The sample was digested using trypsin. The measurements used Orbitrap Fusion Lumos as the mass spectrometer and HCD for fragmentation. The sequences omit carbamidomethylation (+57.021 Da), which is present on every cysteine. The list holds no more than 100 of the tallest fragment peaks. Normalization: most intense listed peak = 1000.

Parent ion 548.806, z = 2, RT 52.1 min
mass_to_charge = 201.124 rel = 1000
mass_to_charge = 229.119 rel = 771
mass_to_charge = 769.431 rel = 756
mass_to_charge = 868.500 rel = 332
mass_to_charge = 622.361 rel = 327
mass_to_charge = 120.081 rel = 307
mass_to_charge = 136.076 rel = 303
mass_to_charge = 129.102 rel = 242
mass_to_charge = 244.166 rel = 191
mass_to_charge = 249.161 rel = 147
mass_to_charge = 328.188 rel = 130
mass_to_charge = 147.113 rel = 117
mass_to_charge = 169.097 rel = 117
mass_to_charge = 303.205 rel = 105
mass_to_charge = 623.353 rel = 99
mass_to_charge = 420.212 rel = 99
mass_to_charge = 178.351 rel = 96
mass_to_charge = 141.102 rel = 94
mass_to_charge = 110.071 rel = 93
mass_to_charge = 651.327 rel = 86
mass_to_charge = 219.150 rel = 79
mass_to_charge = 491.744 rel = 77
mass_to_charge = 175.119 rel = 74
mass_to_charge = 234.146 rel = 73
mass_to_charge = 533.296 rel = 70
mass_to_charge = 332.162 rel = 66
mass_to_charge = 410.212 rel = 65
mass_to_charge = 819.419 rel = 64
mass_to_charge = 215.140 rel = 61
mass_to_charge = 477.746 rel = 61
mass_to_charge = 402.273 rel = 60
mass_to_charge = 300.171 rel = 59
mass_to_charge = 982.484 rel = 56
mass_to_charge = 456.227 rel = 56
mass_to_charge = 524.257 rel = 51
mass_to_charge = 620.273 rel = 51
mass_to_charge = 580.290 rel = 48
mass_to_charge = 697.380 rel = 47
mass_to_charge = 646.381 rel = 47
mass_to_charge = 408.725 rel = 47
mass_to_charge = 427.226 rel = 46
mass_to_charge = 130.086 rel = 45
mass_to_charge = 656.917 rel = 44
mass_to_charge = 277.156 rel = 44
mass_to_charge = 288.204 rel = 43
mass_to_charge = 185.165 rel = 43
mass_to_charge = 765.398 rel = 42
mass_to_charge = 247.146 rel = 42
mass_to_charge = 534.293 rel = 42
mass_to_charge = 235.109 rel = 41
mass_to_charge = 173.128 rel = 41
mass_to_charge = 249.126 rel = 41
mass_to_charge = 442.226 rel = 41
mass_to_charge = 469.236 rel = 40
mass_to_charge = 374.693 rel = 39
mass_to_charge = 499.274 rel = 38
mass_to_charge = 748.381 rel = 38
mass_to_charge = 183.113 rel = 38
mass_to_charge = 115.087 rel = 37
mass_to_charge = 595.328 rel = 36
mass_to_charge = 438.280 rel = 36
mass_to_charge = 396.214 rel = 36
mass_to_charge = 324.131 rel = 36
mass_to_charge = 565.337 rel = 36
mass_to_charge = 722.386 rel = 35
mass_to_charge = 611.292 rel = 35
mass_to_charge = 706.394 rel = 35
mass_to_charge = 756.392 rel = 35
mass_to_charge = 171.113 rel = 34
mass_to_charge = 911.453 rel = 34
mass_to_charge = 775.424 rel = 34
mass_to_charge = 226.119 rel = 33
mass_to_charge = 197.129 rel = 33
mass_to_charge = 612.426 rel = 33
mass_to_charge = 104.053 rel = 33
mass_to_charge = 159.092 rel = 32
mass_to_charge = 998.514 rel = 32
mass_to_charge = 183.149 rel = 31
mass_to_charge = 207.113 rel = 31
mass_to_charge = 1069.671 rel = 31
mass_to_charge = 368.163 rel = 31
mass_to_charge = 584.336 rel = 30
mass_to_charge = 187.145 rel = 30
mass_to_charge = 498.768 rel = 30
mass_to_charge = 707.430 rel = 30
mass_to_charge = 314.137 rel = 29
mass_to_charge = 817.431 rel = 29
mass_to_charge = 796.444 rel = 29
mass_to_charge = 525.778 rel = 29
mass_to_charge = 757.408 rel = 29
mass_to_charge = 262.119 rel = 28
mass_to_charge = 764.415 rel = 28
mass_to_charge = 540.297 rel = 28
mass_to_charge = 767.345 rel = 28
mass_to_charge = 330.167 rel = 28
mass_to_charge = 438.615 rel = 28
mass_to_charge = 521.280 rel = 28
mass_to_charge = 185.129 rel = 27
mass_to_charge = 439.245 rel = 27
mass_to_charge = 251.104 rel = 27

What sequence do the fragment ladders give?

The precursor ion at m/z 548.806 carries charge 2+, so its neutral mass is 1095.597 Da.

Start at 19.018 (water plus a proton) and follow the y series from the C-terminus:
y1 147.113: +128.095 = K
y ion 303.205: +156.092 = a gap (could be R, or G + V, in either order)
y ion 402.273: +99.068 = V
y ion 565.337: +163.064 = Y
y ion 622.361: +57.024 = G
y ion 769.431: +147.070 = F
y ion 868.500: +99.069 = V
Beyond the last y ion, up to the whole peptide (MH+): 228.10 = a gap (could be D + L/I, or E + V, or M + P, or N + N, in either order)

b series read N-terminus first; origin at a proton (1.007):
b2 229.119: +228.112 = a gap (could be D + L/I, or E + V, or M + P, in either order)
b3 328.188: +99.069 = V

Together the steps give <gap 228.112>VFGYV<gap 156.092>K, with each open stretch written as its mass.

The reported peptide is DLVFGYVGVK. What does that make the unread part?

- DL: calculated 228.111, observed 228.112
- GV: calculated 156.090, observed 156.092
The whole peptide comes to 1095.596 Da, against 1095.597 measured.

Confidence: near certain
Peaks accounted for:
120.081	F immonium
129.102	y1-H2O
130.086	y1-NH3
136.076	Y immonium
147.113	y1
201.124	a2
219.150	VF-CO internal
229.119	b2
247.146	VF internal
303.205	y3
328.188	b3
368.163	FGY internal
402.273	y4
540.297	parent-NH3++
565.337	y5
622.361	y6
769.431	y7
868.500	y8